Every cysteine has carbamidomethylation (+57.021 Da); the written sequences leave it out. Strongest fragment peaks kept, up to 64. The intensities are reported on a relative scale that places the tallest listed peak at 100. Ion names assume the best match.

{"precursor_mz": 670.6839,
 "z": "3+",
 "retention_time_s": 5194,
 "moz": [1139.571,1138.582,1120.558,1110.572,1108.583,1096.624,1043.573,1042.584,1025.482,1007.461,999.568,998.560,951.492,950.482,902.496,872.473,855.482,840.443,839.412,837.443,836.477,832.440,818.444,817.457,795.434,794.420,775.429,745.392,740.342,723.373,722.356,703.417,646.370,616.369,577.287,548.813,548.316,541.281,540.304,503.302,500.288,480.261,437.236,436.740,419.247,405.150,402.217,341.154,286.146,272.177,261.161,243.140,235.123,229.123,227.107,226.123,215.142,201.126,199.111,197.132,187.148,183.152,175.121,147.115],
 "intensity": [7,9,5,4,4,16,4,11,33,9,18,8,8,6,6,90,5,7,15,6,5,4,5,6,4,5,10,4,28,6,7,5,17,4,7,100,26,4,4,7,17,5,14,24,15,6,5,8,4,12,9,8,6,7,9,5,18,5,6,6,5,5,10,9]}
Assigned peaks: 175.121 y(1) +R | 419.247 y(3) +PF | 646.370 y(5) +NI | 775.429 y(6) +E | 872.473 y(7) +P | 436.740 y(7)++ | 1042.584 y(9) +GL | 235.123 b(2) +HP | 577.287 b(5) +NDL | 740.342 b(6) +Y | 839.412 b(7) +V | 1025.482 b(9) +EG | 1138.582 b(10) +L | 402.217 y(3)-NH3 | 1007.461 b(9)-H2O | 1120.558 b(10)-H2O | 1110.572 a(10) | 286.146 internal-VEG
Match: HPNDLYVEGLPENIPFR
Conf.: almost certain, 99%
Runners-up: none found
Intensity explained: 41%
Taxon: Homo sapiens
Neutral mass: 2009.030 Da
Order not shown by the fragments: H1-P2, N3-L5, N13-I14, P15-F16

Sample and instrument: The material is from Homo sapiens. Recorded for this sample: strain: HK-2; material: cells; treatment: sodium oxalate. Digested with trypsin. Instrument used: Q Exactive. Fragmentation used: HCD.